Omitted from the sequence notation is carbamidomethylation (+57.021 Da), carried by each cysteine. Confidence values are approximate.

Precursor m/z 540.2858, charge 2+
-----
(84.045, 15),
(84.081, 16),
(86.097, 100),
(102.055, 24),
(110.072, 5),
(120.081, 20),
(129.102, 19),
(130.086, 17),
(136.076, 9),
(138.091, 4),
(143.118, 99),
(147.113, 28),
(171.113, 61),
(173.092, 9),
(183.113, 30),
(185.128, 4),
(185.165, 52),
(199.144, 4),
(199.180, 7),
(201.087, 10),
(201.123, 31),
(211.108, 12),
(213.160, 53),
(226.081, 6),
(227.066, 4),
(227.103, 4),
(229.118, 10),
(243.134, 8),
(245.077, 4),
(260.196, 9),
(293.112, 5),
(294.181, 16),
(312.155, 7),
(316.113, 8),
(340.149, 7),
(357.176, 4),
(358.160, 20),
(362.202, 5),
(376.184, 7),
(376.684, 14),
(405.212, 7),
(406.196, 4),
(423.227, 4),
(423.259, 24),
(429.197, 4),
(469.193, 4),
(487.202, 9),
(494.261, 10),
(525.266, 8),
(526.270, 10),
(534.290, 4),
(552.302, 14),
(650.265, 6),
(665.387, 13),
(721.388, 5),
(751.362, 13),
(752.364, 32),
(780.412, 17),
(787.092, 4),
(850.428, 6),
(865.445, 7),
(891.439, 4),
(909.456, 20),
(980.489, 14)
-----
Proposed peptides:
  VAEDIEYLK | near certain, 99%
Calculated monoisotopic mass: 1078.5546 Da
Share of listed intensity explained: 63%
Cleavages seen: 8 of 8
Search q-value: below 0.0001
Taxon: Dicentrarchus labrax
Measured neutral mass: 1078.557 Da
Residues the ladder does not order: none
Annotation:
  147.11 y1
  260.20 y2
  423.26 y3
  552.30 y4
  665.39 y5
  780.41 y6
  909.46 y7
  980.49 y8
  171.11 b2
  129.10 y1-18
  130.09 y1-17
  534.29 y4-18
  891.44 y7-18
  143.12 a2
  173.09 int(AE-28)
  201.09 int(AE)
  201.12 int(DI-28)
  227.07 int(ED-18)
  229.12 int(DI)
  243.13 int(IE)
  245.08 int(ED)
  293.11 int(EY)
  316.11 int(AED)
  340.15 int(EDI-18)
  358.16 int(EDI)
  406.20 int(IEY)
  429.20 int(AEDI)
  487.20 int(EDIE)
  84.05 immonium E-18
  84.08 immonium K-17
  86.10 immonium L/I
  102.06 immonium E
  136.08 immonium Y

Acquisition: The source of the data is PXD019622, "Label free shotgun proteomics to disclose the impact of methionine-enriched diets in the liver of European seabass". This sample is of Dicentrarchus labrax origin. Recorded for this sample: material: liver; time: 85 days of feeding. Protease: trypsin. Acquired on Q Exactive.